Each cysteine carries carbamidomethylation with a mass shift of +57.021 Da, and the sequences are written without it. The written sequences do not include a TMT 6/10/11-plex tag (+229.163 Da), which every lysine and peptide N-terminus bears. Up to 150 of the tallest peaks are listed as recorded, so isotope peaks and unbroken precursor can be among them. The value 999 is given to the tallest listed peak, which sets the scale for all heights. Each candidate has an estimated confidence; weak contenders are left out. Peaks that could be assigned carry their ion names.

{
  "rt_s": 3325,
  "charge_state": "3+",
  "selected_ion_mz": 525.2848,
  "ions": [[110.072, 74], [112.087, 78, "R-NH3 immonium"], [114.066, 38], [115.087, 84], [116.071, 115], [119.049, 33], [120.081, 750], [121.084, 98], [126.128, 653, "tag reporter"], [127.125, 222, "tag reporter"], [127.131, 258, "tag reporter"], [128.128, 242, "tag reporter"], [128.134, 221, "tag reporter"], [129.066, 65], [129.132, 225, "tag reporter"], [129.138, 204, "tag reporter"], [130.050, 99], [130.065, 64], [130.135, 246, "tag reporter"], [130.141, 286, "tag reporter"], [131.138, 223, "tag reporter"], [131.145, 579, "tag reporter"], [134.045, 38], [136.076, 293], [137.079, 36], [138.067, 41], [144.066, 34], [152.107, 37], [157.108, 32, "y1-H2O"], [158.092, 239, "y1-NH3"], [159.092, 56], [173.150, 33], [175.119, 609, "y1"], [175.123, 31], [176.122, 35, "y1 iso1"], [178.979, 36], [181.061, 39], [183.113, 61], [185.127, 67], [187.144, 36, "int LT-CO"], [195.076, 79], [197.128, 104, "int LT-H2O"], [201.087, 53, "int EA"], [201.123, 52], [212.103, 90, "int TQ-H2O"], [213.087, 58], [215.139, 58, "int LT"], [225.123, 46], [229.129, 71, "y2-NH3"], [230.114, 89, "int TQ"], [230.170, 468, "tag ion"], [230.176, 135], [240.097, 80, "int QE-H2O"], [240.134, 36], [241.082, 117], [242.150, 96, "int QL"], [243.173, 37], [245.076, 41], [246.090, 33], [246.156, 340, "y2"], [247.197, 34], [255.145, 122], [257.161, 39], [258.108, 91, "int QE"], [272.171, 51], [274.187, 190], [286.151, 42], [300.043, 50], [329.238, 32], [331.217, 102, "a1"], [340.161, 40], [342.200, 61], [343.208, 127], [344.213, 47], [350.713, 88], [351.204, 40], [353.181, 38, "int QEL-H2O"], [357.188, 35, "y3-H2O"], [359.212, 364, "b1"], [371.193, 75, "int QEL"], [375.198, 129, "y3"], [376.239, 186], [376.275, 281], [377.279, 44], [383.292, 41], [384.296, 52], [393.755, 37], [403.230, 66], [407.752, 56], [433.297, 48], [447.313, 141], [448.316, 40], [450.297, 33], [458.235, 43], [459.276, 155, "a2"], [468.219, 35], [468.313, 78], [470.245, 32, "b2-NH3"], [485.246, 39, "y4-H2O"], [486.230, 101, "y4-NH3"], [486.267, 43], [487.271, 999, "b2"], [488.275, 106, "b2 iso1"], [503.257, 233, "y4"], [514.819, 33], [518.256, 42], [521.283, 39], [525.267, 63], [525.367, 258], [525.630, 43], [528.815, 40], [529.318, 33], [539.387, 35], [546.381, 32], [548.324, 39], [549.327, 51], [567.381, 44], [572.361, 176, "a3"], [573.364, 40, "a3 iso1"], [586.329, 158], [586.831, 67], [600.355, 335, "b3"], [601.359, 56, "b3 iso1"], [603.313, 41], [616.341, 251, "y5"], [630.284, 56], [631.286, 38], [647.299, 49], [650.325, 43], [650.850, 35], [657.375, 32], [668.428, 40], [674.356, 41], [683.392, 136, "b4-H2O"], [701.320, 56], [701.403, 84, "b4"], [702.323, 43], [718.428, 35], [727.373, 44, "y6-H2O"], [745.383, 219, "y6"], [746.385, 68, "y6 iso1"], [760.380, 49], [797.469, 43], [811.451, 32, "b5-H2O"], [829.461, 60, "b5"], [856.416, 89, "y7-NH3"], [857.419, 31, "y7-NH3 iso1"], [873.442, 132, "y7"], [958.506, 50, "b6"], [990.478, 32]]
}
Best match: EQLTQELQEAR
Est. probability: 0.99
Mass error: +1.0 ppm
Bond coverage: 10 of 10
Precursor neutral mass: 1572.833 Da

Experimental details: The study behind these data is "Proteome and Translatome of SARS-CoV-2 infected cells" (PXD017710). The sample is from Homo sapiens. Recorded for this sample: run type: fraction series; material: cells; fraction: 1. Digested with trypsin. Fragmentation by HCD; spectra measured on Q Exactive HF.